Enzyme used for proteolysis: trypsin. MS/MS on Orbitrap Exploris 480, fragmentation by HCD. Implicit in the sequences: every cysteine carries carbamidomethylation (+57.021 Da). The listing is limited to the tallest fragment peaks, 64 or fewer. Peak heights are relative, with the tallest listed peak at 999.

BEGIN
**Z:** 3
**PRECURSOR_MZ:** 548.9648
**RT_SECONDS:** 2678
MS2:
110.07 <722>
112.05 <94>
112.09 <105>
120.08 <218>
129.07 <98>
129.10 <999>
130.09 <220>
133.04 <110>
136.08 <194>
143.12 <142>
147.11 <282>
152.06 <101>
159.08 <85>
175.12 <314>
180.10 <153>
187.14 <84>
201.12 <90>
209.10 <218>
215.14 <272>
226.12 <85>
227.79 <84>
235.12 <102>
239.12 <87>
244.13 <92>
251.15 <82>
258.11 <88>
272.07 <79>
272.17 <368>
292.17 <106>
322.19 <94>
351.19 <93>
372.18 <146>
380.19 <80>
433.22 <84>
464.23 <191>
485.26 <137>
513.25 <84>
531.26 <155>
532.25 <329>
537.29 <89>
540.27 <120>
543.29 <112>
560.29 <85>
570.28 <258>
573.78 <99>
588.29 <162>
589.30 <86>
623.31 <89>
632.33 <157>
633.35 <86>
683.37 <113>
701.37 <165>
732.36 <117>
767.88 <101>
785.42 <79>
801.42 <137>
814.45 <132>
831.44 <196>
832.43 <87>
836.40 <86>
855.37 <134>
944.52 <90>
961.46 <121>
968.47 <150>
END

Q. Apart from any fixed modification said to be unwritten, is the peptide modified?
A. No reportable modification.

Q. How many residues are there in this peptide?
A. 14 amino acid residues.

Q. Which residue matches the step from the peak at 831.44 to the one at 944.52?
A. Gap 113.08: leucine or isoleucine (L/I), residue mass 113.08.

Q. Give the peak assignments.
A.
y1-H2O	129.10
immonium H	110.07
y1	147.11
a2	215.14
b5-H2O	570.28
y1-NH3	130.09
y7	831.44
b6	701.37
b5	588.29
y5	632.33
y3-NH3	372.18
b7	814.45
b6-H2O	683.37
precursor-NH3^3+	543.29
internal LHA	322.19
b6^2+	351.19
y2-NH3	244.13
y8	944.52
y11^2+	633.35
a5	560.29
b4^2+	226.12
b4-H2O	433.22
b3	380.19

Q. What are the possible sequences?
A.
* ELHAHLLAQDKQNK (0.99)

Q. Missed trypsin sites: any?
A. The number of missed sites is 1: after K11.